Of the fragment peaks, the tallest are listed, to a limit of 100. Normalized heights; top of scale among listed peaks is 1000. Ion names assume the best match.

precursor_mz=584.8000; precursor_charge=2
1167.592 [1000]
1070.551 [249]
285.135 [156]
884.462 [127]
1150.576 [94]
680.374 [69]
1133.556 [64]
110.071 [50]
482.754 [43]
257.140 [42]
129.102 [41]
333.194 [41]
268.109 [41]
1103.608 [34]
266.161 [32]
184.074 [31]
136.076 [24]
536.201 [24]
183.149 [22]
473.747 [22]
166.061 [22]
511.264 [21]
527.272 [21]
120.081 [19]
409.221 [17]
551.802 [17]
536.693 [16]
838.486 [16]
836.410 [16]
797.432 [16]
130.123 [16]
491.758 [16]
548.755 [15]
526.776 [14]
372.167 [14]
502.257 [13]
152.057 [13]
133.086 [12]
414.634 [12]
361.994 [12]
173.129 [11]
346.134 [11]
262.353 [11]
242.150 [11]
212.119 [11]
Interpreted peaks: 333.194 = y(2), 797.432 = y(6), 884.462 = y(7), 511.264 = y(8) 2+, 285.135 = b(2), 372.167 = b(3), 836.410 = b(7), 482.754 = b(8) 2+, 502.257 = y(8)-H2O 2+, 473.747 = b(8)-H2O 2+, 257.140 = a(2), 110.071 = Imm-H, 120.081 = Imm-F
Peptide call: FHSVEVHKW (confidence 99%)
Mods: none
Molecular formula: C56H77N15O13
Intensity explained: 23%
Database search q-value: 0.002
Source protein: Protein Aster-A (GRAMD1A, Q96CP6)
Location: 673-681
Observed mass: 1167.585 Da
Residues whose order the peaks leave open: V4-H7

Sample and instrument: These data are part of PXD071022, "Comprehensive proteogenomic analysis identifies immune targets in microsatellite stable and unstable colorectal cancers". The biological material was derived from Homo sapiens. Conditions of this sample: material: primary tumor tissue (colon); clinical group: colorectal adenocarcinoma; extract: HLA class I peptides (W6/32 immunoprecipitation). No protease step here; the peptides were measured undigested. Instrument used: Orbitrap Ascend.